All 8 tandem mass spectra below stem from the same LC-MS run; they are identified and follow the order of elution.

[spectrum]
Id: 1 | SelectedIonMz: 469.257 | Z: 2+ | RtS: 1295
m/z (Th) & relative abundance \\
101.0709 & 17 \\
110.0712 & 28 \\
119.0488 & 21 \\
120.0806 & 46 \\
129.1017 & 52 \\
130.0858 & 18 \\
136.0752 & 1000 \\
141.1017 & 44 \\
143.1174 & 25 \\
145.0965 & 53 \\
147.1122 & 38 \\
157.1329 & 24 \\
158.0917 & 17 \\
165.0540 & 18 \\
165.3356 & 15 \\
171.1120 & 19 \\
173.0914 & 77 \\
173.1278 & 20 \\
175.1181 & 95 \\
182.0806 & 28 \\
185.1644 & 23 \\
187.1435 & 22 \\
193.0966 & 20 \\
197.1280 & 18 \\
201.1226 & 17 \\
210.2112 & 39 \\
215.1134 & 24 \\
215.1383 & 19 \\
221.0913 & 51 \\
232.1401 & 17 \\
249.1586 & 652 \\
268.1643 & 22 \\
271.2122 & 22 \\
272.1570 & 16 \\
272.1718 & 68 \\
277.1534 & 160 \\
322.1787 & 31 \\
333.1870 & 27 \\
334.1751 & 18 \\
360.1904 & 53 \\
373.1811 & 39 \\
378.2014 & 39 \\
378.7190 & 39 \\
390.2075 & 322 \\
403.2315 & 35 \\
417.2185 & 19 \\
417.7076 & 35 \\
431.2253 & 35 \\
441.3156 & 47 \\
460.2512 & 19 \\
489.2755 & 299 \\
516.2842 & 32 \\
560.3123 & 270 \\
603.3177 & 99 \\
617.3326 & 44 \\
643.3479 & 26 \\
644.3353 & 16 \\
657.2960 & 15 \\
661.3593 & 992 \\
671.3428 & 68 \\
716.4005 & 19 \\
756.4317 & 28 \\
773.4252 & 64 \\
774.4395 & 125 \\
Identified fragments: 175.1181 [y_1], 232.1401 [y_2], 333.1870 [y_3], 390.2075 [y_4], 489.2755 [y_5], 560.3123 [y_6], 661.3593 [y_7], 774.4395 [y_8], 277.1534 [b_2], 378.2014 [b_3], 158.0917 [y_1-NH3], 215.1134 [y_2-NH3], 373.1811 [y_4-NH3], 643.3479 [y_7-H2O], 644.3353 [y_7-NH3], 322.1787 [y_7-H2O(2+)], 756.4317 [y_8-H2O], 378.7190 [y_8-H2O(2+)], 360.1904 [b_3-H2O], 431.2253 [b_4-H2O], 249.1586 [a_2], 460.2512 [p-H2O(2+)], 143.1174 [internal AV-CO], 145.0965 [internal TA-CO], 171.1120 [internal AV], 173.0914 [internal TA], 187.1435 [internal LT-CO], 197.1280 [internal LT-H2O], 215.1383 [internal LT], 272.1570 [internal TAV], 136.0752 [imm. Y]
Possible sequences: {"YLTAVGTGR": "99%"}
PTMs: none | Elemental formula: C41H68N12O13 | Calculated monoisotopic mass: 936.5029 Da | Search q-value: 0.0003

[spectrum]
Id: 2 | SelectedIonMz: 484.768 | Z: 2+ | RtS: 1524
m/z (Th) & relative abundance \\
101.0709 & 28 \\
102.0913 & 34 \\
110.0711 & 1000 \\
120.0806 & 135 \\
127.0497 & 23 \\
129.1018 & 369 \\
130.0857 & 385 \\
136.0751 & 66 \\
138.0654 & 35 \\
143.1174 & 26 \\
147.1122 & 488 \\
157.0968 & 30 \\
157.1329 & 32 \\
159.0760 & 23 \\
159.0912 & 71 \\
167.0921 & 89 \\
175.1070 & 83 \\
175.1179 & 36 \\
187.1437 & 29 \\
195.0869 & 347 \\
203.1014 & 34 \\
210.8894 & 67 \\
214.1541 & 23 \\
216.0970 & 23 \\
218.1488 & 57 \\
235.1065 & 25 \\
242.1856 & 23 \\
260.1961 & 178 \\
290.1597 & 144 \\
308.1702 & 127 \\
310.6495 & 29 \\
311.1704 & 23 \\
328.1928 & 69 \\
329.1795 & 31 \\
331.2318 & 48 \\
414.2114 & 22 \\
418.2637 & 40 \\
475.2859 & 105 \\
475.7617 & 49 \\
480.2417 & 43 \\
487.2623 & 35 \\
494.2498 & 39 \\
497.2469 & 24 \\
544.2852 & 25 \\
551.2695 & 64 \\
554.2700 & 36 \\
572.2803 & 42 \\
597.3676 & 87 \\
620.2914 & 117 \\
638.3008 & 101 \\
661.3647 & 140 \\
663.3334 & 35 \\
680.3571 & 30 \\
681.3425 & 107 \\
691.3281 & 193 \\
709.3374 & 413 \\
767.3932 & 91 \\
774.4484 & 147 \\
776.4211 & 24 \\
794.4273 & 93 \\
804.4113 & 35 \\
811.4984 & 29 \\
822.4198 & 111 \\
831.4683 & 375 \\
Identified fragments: 147.1122 [y_1], 260.1961 [y_2], 331.2318 [y_3], 418.2637 [y_4], 475.2859 [y_5], 661.3647 [y_6], 774.4484 [y_7], 831.4683 [y_8], 195.0869 [b_2], 308.1702 [b_3], 494.2498 [b_4], 551.2695 [b_5], 638.3008 [b_6], 709.3374 [b_7], 822.4198 [b_8], 129.1018 [y_1-H2O], 130.0857 [y_1-NH3], 242.1856 [y_2-H2O], 290.1597 [b_3-H2O], 620.2914 [b_6-H2O], 310.6495 [b_6-H2O(2+)], 691.3281 [b_7-H2O], 804.4113 [b_8-H2O], 167.0921 [a_2], 681.3425 [a_7], 794.4273 [a_8], 475.7617 [p-H2O(2+)], 159.0760 [internal SA], 216.0970 [internal GSA], 329.1795 [internal GSAL], 414.2114 [internal GLWG], 110.0711 [imm. H], 159.0912 [imm. W]
Possible sequences: {"HGLWGSALK": "99%"}
PTMs: none | Elemental formula: C45H69N13O11 | Calculated monoisotopic mass: 967.5240 Da | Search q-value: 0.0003

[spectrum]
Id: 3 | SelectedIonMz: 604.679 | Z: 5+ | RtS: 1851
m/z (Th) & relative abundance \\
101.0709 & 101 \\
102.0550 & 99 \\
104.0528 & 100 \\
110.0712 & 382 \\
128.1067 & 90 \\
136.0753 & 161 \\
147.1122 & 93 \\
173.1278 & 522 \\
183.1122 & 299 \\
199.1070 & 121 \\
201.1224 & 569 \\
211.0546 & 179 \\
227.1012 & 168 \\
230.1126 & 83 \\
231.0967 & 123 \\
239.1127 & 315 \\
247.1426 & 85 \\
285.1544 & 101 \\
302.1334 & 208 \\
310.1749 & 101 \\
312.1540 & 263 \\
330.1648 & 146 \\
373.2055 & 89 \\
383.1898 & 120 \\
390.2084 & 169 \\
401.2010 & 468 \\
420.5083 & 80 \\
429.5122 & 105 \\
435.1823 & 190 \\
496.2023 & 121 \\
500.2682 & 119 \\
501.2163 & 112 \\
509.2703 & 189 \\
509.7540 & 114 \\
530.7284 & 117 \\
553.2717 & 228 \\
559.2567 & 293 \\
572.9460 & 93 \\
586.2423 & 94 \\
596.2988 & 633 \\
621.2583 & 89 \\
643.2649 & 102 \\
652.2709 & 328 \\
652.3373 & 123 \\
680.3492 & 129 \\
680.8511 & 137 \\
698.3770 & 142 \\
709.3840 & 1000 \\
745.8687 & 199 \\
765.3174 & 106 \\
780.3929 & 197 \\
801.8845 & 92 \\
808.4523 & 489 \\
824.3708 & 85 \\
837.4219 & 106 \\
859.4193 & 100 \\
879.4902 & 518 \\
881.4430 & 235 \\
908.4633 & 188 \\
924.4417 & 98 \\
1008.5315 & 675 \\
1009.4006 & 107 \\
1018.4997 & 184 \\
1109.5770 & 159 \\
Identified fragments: 390.2084 [y_4], 553.2717 [y_5], 652.3373 [y_6], 780.3929 [y_7], 881.4430 [y_8], 1018.4997 [y_9], 509.7540 [y_9(2+)], 680.3492 [y_12(2+)], 745.8687 [y_13(2+)], 572.9460 [y_15(3+)], 239.1127 [b_2], 652.2709 [b_11(2+)], 435.1823 [b_11(3+)], 765.3174 [b_13(2+)], 801.8845 [y_14-NH3(2+)], 586.2423 [b_10-H2O(2+)], 643.2649 [b_11-H2O(2+)], 101.0709 [imm. Q], 102.0550 [imm. E], 104.0528 [imm. M], 110.0712 [imm. H], 136.0753 [imm. Y], 680.8511 [y_12(2+) 13C]
Possible sequences: {"THC[Carbamidomethyl]GIHNMHTNPEMLEVHTQVYGTGR": "90%"}
PTMs: carbamidomethylation on C3 | Elemental formula: C126H195N41O40S3 | Calculated monoisotopic mass: 3018.3647 Da | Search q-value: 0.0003
Probably mixed in: VTEAVLSAQYK [z=2] - 147.1122 [y_1], 201.1224 [b_2], 310.1749 [y_2], 330.1648 [b_3], 401.2010 [b_4], 500.2682 [b_5], 509.2703 [y_4], 596.2988 [y_5], 709.3840 [y_6], 808.4523 [y_7], 879.4902 [y_8], 1008.5315 [y_9], 1109.5770 [y_10]

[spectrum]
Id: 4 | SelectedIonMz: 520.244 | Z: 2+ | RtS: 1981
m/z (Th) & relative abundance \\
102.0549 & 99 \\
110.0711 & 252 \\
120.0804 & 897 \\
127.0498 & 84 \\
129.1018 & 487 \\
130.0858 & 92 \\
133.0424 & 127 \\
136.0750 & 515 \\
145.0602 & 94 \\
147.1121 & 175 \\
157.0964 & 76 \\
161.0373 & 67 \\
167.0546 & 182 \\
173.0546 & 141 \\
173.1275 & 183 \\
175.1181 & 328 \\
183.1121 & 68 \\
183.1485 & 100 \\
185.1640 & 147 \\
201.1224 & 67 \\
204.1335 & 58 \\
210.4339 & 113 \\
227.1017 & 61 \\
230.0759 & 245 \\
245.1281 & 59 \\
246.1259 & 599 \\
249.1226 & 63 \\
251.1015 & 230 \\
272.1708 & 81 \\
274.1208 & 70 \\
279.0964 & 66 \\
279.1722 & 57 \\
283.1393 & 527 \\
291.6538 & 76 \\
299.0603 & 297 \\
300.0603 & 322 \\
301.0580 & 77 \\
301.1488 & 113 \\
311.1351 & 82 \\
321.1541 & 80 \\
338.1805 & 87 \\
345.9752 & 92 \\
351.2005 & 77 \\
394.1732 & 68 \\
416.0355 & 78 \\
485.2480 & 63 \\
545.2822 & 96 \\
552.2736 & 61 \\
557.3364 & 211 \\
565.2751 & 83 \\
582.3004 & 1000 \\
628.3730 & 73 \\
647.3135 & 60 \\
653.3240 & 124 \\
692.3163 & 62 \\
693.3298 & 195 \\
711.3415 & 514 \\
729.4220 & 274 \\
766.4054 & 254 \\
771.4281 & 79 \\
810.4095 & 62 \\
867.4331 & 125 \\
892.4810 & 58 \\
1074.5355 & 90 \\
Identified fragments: 175.1181 [y_1], 338.1805 [y_2], 485.2480 [y_3], 582.3004 [y_4], 291.6538 [y_4(2+)], 711.3415 [y_5], 810.4095 [y_6], 867.4331 [y_7], 173.0546 [b_2], 230.0759 [b_3], 321.1541 [y_2-NH3], 565.2751 [y_4-NH3], 283.1393 [y_4-NH3(2+)], 693.3298 [y_5-H2O], 311.1351 [b_4-H2O], 145.0602 [a_2], 129.1018 [internal GV-CO], 157.0964 [internal GV], 227.1017 [internal EP], 245.1281 [internal PF], 102.0549 [imm. E], 120.0804 [imm. F], 136.0750 [imm. Y]
Possible sequences: {"GDGVEPFYR": "99%"}
PTMs: none | Elemental formula: C47H66N12O15 | Calculated monoisotopic mass: 1038.4771 Da | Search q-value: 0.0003

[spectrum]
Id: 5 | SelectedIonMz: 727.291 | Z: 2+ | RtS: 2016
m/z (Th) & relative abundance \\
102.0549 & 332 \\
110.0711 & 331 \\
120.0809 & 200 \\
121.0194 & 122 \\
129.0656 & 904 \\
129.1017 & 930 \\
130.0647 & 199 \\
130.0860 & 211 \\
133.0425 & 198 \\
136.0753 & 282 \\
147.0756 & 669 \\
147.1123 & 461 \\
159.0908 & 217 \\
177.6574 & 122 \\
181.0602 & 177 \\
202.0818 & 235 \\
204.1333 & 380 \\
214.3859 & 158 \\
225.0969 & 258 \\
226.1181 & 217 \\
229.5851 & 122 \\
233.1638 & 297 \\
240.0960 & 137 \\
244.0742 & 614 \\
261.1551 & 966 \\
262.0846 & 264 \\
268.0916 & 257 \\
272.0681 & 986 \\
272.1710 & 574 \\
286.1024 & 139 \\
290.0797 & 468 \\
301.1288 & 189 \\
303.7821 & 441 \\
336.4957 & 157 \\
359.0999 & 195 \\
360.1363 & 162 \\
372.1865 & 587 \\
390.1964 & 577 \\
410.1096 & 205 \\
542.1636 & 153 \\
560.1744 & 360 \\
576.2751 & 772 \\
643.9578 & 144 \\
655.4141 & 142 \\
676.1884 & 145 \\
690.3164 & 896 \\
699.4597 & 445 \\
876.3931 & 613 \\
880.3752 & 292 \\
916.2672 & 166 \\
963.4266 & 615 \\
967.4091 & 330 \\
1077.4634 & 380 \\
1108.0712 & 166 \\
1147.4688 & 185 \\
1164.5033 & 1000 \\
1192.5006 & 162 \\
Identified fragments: 147.1123 [y_1], 261.1551 [y_2], 390.1964 [y_3], 576.2751 [y_4], 690.3164 [y_5], 876.3931 [y_6], 963.4266 [y_7], 1077.4634 [y_8], 1164.5033 [y_9], 290.0797 [b_2], 129.1017 [y_1-H2O], 130.0860 [y_1-NH3], 372.1865 [y_3-H2O], 1147.4688 [y_9-NH3], 272.0681 [b_2-H2O], 359.0999 [b_3-H2O], 560.1744 [b_5-H2O], 102.0549 [a_1], 262.0846 [a_2], 202.0818 [internal SN], 301.1288 [internal WN], 133.0425 [imm. C(cam)], 159.0908 [imm. W]
Possible sequences: {"EC[Carbamidomethyl]SNSWNWENK": "99%"}
PTMs: carbamidomethylation on C2 | Elemental formula: C61H84N18O22S | Calculated monoisotopic mass: 1452.5728 Da | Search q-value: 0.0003

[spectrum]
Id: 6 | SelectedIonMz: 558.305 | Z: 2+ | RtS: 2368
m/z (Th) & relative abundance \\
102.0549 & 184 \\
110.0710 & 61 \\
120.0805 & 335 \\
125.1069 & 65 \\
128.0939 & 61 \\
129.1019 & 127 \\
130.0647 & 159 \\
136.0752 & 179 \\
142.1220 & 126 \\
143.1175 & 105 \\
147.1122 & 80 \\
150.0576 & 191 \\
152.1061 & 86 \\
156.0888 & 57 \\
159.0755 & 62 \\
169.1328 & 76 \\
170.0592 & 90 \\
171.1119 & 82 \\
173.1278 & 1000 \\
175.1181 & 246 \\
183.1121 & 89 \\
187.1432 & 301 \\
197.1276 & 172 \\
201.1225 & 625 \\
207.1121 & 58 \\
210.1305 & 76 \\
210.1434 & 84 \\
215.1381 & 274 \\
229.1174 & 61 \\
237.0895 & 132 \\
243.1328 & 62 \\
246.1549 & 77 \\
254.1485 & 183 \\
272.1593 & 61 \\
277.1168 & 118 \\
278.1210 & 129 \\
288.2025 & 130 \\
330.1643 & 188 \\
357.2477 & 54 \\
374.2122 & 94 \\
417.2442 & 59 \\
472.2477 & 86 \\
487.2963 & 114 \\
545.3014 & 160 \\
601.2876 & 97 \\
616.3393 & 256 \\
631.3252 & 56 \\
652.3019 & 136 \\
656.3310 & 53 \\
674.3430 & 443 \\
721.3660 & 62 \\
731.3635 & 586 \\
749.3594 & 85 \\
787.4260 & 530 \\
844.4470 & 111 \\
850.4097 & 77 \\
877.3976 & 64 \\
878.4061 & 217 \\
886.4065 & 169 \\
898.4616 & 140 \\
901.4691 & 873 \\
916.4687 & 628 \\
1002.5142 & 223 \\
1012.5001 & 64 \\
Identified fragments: 175.1181 [y_1], 246.1549 [y_2], 374.2122 [y_3], 487.2963 [y_4], 616.3393 [y_5], 731.3635 [y_6], 844.4470 [y_7], 901.4691 [y_8], 1002.5142 [y_9], 215.1381 [b_2], 272.1593 [b_3], 197.1276 [b_2-H2O], 254.1485 [b_3-H2O], 187.1432 [a_2], 102.0549 [imm. E]
Possible sequences: {"LTGLDELQAR": "99%"}
PTMs: none | Elemental formula: C47H82N14O17 | Calculated monoisotopic mass: 1114.5982 Da | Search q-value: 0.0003

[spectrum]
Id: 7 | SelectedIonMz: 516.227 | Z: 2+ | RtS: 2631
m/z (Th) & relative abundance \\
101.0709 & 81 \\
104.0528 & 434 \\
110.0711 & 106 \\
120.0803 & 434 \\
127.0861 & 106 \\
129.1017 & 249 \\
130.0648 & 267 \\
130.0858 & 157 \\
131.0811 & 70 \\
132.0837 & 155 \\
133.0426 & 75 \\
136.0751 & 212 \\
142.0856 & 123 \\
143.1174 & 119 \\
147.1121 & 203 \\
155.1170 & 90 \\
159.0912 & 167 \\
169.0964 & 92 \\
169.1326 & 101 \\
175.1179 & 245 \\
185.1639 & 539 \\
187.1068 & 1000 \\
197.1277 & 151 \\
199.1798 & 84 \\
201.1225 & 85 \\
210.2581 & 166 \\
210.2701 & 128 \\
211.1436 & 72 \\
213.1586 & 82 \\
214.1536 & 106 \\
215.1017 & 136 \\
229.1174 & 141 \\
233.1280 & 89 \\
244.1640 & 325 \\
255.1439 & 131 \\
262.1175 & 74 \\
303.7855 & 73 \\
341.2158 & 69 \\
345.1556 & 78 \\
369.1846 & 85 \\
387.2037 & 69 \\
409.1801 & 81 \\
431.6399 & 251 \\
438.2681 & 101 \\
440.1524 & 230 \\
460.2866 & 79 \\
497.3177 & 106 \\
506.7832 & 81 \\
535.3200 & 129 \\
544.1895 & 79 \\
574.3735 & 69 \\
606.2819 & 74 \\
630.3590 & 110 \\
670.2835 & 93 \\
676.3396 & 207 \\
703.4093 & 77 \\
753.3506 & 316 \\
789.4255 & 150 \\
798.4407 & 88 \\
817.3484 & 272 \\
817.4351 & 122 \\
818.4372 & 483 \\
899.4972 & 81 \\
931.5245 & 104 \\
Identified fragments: 147.1121 [y_1], 670.2835 [y_5], 817.3484 [y_6], 409.1801 [y_6(2+)], 215.1017 [b_2], 129.1017 [y_1-H2O], 130.0858 [y_1-NH3], 606.2819 [y_5-CH4SO], 753.3506 [y_6-CH4SO], 187.1068 [a_2], 104.0528 [imm. M], 120.0803 [imm. F]
Possible sequences: {"DVFNM[Oxidation]FDK": "90%"}
PTMs: oxidation on M5 | Elemental formula: C46H66N10O15S | Calculated monoisotopic mass: 1030.4430 Da | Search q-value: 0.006

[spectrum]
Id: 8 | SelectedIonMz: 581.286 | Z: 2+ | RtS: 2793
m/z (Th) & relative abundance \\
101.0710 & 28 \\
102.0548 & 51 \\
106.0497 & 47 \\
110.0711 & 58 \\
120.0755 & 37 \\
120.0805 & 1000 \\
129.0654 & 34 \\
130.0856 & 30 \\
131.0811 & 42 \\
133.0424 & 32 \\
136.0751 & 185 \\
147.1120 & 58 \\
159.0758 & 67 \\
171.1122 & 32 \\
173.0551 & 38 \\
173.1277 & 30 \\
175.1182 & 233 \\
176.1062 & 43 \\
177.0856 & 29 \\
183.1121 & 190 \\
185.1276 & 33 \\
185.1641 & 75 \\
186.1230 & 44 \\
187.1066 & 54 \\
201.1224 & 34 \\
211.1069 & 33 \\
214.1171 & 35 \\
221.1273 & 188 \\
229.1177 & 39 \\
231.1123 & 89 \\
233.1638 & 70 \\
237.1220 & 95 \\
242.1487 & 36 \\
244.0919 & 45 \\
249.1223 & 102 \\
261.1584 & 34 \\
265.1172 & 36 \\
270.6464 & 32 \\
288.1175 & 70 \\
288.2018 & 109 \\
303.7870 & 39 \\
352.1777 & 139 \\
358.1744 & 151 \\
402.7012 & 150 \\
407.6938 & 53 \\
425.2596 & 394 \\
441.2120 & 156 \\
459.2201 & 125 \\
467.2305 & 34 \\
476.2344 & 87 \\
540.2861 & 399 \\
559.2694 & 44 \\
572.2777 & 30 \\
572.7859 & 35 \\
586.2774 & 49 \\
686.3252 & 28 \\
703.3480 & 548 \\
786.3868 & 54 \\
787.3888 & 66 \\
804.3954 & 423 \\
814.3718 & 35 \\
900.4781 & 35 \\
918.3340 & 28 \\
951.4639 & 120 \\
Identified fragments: 175.1182 [y_1], 288.2018 [y_2], 425.2596 [y_3], 540.2861 [y_4], 270.6464 [y_4(2+)], 703.3480 [y_5], 352.1777 [y_5(2+)], 804.3954 [y_6], 402.7012 [y_6(2+)], 951.4639 [y_7], 476.2344 [y_7(2+)], 211.1069 [b_2], 358.1744 [b_3], 459.2201 [b_4], 686.3252 [y_5-NH3], 786.3868 [y_6-H2O], 467.2305 [y_7-H2O(2+)], 441.2120 [b_4-H2O], 183.1121 [a_2], 572.2777 [p-H2O(2+)], 221.1273 [internal FT-CO], 231.1123 [internal FT-H2O], 237.1220 [internal TY-CO], 249.1223 [internal FT], 265.1172 [internal TY], 101.0710 [imm. Q], 110.0711 [imm. H], 120.0805 [imm. F], 136.0751 [imm. Y]
Possible sequences: {"[Gln->pyro-Glu]-QVFTYDHLR": "99%"}
PTMs: cyclisation to pyroglutamate on the N-terminus | Elemental formula: C54H76N14O15 | Calculated monoisotopic mass: 1160.5615 Da | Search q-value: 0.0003

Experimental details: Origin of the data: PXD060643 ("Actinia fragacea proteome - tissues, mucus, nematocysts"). Taxonomy: Actinia fragacea. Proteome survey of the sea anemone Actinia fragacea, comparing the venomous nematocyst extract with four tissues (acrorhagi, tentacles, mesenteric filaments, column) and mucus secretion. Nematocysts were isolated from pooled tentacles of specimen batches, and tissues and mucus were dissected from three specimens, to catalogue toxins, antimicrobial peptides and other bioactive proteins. Proteolytic enzyme: trypsin. For these measurements the instrument was Q Exactive HF and fragmentation was done by HCD.